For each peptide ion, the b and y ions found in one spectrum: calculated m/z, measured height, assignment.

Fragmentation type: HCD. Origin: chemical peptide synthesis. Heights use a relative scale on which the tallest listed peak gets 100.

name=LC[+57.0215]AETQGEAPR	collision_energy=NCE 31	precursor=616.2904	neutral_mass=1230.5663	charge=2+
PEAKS
175.119 : 3 y1
272.172 : 12 y2
274.122 : 40 b2
343.209 : 16 y3
345.159 : 11 b3
379.693 : 2 y7^2
472.251 : 3 y4
474.202 : 5 b4
529.273 : 24 y5
559.748 : 9 y10^2
657.331 : 18 y6
758.379 : 43 y7
887.422 : 36 y8
958.459 : 100 y9
1118.490 : 10 y10
//

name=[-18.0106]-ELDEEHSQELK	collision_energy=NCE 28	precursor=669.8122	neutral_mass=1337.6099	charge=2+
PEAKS
147.113 : 70 y1
225.123 : 12 b2
260.197 : 83 y2
340.150 : 23 b3
371.198 : 13 y6^2
389.239 : 11 y3
435.719 : 17 y7^2
469.193 : 13 b4
500.241 : 29 y8^2
517.298 : 13 y4
540.217 : 5 b9^2
557.754 : 33 y9^2
604.330 : 65 y5
614.296 : 3 y10^2
741.389 : 60 y6
822.326 : 20 b7
870.432 : 28 y7
950.385 : 22 b8
999.474 : 4 y8
1079.428 : 100 b9
1114.501 : 4 y9
1192.512 : 42 b10
//

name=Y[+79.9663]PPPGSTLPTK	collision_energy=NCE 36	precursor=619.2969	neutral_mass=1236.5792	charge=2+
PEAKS
147.113 : 8 y1
248.160 : 4 y2
341.090 : 20 b2
345.213 : 35 y3
400.729 : 22 y8^2
438.142 : 1 b3
449.256 : 47 y9^2
458.297 : 4 y4
497.782 : 20 y10^2
559.345 : 3 y5
646.377 : 3 y6
703.398 : 13 y7
800.451 : 51 y8
893.380 : 1 b8
897.504 : 100 y9
994.557 : 1 y10
//

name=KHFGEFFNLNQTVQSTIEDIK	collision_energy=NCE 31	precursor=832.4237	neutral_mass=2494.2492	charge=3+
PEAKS
147.113 : 30 y1
260.197 : 56 y2
266.161 : 22 b2
375.224 : 26 y3
413.230 : 17 b3
447.219 : 4 b7^2
470.251 : 4 b4
504.266 : 54 y4
560.782 : 22 b9^2
599.294 : 17 b5
617.350 : 22 y5
617.804 : 30 b10^2
631.335 : 4 y11^2
681.833 : 35 b11^2
718.398 : 41 y6
732.357 : 28 b12^2
746.362 : 24 b6
781.891 : 13 b13^2
805.430 : 100 y7
893.430 : 26 b7
933.489 : 98 y8
1007.473 : 48 b8
1032.557 : 74 y9
1120.557 : 31 b9
1133.605 : 65 y10
1234.600 : 22 b10
1261.663 : 15 y11
1362.659 : 6 b11
1375.706 : 13 y12
//

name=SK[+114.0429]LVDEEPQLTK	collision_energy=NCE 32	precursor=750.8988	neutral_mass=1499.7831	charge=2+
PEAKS
147.113 : 13 y1
248.160 : 18 y2
330.177 : 35 b2
361.245 : 17 y3
443.261 : 44 b3
489.303 : 3 y4
542.330 : 14 b4
586.356 : 100 y5
657.357 : 3 b5
707.383 : 2 y11^2
715.398 : 14 y6
786.399 : 4 b6
844.441 : 25 y7
915.442 : 10 b7
959.468 : 69 y8
1058.536 : 80 y9
1140.553 : 4 b9
1171.620 : 85 y10
1253.637 : 2 b10
//

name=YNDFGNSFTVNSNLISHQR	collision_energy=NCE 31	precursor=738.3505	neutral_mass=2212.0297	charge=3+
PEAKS
175.119 : 20 y1
264.138 : 4 y4^2
278.114 : 47 b2
303.178 : 25 y2
320.680 : 3 y5^2
377.222 : 1 y6^2
393.140 : 65 b3
434.243 : 2 y7^2
440.236 : 26 y3
477.759 : 4 y8^2
527.268 : 100 y4
534.781 : 12 y9^2
540.209 : 2 b4
584.315 : 9 y10^2
597.230 : 2 b5
634.839 : 18 y11^2
640.353 : 52 y5
708.373 : 14 y12^2
751.889 : 17 y13^2
753.437 : 22 y6
798.305 : 3 b7
808.911 : 8 y14^2
837.421 : 35 y15^2
867.480 : 22 y7
910.956 : 14 y16^2
954.512 : 32 y8
968.469 : 18 y17^2
1025.490 : 8 y18^2
1046.421 : 1 b9
1068.554 : 74 y9
1167.623 : 29 y10
1268.671 : 32 y11
1415.739 : 9 y12
1502.771 : 4 y13
//

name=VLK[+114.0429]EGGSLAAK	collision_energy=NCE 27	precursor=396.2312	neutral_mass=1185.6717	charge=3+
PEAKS
147.113 : 31 y1
201.639 : 4 y4^2
213.160 : 31 b2
218.150 : 34 y2
228.152 : 4 b3^2
245.155 : 3 y5^2
289.187 : 51 y3
402.271 : 27 y4
455.298 : 8 b3
485.272 : 10 b9^2
487.767 : 65 y9^2
489.303 : 18 y5
544.309 : 29 y10^2
546.325 : 24 y6
603.346 : 100 y7
732.389 : 88 y8
785.415 : 5 b7
974.527 : 3 y9
//

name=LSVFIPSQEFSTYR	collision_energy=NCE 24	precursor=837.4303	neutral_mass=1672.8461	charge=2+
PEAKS
201.123 : 1 b2
300.192 : 5 b3
447.260 : 26 b4
557.762 : 11 y9^2
560.344 : 10 b5
614.304 : 4 y10^2
673.330 : 1 y5
802.373 : 1 y6
1017.464 : 2 y8
1114.516 : 100 y9
1227.600 : 8 y10
1374.669 : 5 y11
//

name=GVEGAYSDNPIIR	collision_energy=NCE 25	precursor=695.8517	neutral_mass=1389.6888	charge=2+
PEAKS
157.097 : 46 b2
175.119 : 21 y1
286.140 : 17 b3
288.203 : 12 y2
343.161 : 10 b4
401.287 : 2 y3
414.198 : 41 b5
489.256 : 8 y8^2
498.340 : 35 y4
524.775 : 2 y9^2
553.285 : 4 y10^2
577.262 : 18 b6
612.383 : 23 y5
617.807 : 36 y11^2
664.294 : 4 b7
667.341 : 1 y12^2
727.410 : 30 y6
779.321 : 2 b8
814.442 : 93 y7
893.364 : 4 b9
977.505 : 100 y8
1048.542 : 17 y9
1103.500 : 1 b11
1105.564 : 47 y10
1216.584 : 6 b12
1234.606 : 12 y11
//

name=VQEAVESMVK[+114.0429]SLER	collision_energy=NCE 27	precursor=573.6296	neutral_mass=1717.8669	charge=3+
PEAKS
175.119 : 25 y1
228.134 : 98 b2
304.162 : 22 y2
357.177 : 23 b3
373.711 : 32 y5^2
417.246 : 20 y3
423.246 : 30 y6^2
428.214 : 11 b4
488.766 : 13 y7^2
504.278 : 100 y4
527.282 : 11 b5
532.282 : 27 y8^2
596.803 : 26 y9^2
646.337 : 35 y10^2
681.856 : 39 y11^2
743.357 : 12 b7
810.406 : 38 y13^2
845.484 : 50 y6
874.398 : 13 b8
973.466 : 8 b9
976.524 : 25 y7
1063.556 : 49 y8
1192.599 : 30 y9
//

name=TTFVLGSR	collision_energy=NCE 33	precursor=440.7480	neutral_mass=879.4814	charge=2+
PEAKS
175.119 : 16 y1
203.103 : 21 b2
262.151 : 4 y2
319.172 : 35 y3
350.171 : 6 b3
432.257 : 86 y4
449.239 : 2 b4
531.325 : 65 y5
678.393 : 100 y6
779.441 : 8 y7
//

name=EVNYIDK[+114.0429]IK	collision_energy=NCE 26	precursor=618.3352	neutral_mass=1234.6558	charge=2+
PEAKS
147.113 : 17 y1
229.118 : 21 b2
260.197 : 9 y2
343.161 : 22 b3
447.258 : 5 y6^2
502.335 : 16 y3
504.280 : 21 y7^2
506.225 : 13 b4
553.814 : 6 y8^2
617.362 : 86 y4
619.309 : 4 b5
730.446 : 100 y5
734.336 : 1 b6
893.509 : 47 y6
976.473 : 1 b7
1007.552 : 78 y7
1089.557 : 3 b8
//

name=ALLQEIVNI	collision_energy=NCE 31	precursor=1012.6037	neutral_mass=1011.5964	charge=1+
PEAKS
185.128 : 18 b2
246.145 : 10 y2
298.213 : 23 b3
345.213 : 4 y3
426.271 : 23 b4
555.314 : 100 b5
668.398 : 32 b6
767.466 : 11 b7
//

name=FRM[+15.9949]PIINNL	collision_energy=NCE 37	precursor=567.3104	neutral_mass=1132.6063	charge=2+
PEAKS
132.102 : 18 y1
246.145 : 27 y2
274.636 : 9 b4^2
304.177 : 26 b2
331.178 : 10 b5^2
360.188 : 5 y3
444.742 : 5 b7^2
451.212 : 59 b3
661.349 : 100 b5
774.433 : 54 b6
888.476 : 31 b7
//